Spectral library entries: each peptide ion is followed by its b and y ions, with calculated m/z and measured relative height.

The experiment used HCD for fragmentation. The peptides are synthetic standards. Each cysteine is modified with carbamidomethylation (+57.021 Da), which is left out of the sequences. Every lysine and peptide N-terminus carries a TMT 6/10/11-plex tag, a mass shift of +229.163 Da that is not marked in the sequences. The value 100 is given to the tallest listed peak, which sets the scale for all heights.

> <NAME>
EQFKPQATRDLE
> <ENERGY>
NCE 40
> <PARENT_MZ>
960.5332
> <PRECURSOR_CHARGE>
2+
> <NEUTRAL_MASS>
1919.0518
|| mass/charge || abundance || label ||
|| 148.0604 || 3 || y1 ||
|| 359.2128 || 82 || b1 ||
|| 487.2714 || 81 || b2 ||
|| 532.2725 || 13 || y4 ||
|| 608.8582 || 29 || b6²⁺ ||
|| 633.3203 || 11 || y5 ||
|| 634.3398 || 39 || b3 ||
|| 643.8669 || 8 || y9²⁺ ||
|| 644.3767 || 13 || b7²⁺ ||
|| 694.9006 || 8 || b8²⁺ ||
|| 704.3574 || 20 || y6 ||
|| 717.4011 || 10 || y10²⁺ ||
|| 772.9511 || 22 || b9²⁺ ||
|| 781.4304 || 19 || y11²⁺ ||
|| 830.4646 || 51 || b10²⁺ ||
|| 929.4687 || 100 || y8 ||
|| 991.5977 || 40 || b4 ||
|| 1216.7090 || 8 || b6 ||
|| 1286.7266 || 20 || y9 ||
|| 1287.7461 || 8 || b7 ||
|| 1433.7950 || 15 || y10 ||
|| 1561.8535 || 16 || y11 ||

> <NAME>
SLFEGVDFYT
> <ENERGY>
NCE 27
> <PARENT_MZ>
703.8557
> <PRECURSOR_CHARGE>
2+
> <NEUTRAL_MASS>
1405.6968
|| mass/charge || abundance || label ||
|| 120.0655 || 2 || y1 ||
|| 283.1288 || 15 || y2 ||
|| 430.2863 || 3 || b2 ||
|| 577.3547 || 8 || b3 ||
|| 706.3973 || 16 || b4 ||
|| 763.4188 || 23 || b5 ||
|| 862.4872 || 22 || b6 ||
|| 977.5141 || 100 || b7 ||
|| 1124.5825 || 76 || b8 ||
|| 1287.6459 || 2 || b9 ||

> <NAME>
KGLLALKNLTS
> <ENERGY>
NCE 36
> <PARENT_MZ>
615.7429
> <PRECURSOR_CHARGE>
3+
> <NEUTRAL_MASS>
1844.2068
|| mass/charge || abundance || label ||
|| 207.0975 || 9 || y2 ||
|| 294.2177 || 10 || b1²⁺ ||
|| 322.7284 || 16 || b2²⁺ ||
|| 379.2704 || 63 || b3²⁺ ||
|| 435.8125 || 69 || b4²⁺ ||
|| 471.3311 || 100 || b5²⁺ ||
|| 527.8730 || 26 || b6²⁺ ||
|| 644.4496 || 3 || b2 ||
|| 706.5020 || 16 || b7²⁺ ||
|| 757.5336 || 9 || b3 ||
|| 763.5235 || 17 || b8²⁺ ||
|| 791.4824 || 21 || y5 ||
|| 820.0655 || 7 || b9²⁺ ||
|| 870.6177 || 6 || b4 ||
|| 904.5665 || 19 || y6 ||
|| 941.6548 || 6 || b5 ||
|| 975.6036 || 20 || y7 ||
|| 1054.7389 || 3 || b6 ||
|| 1088.6876 || 10 || y8 ||
|| 1258.7932 || 3 || y10 ||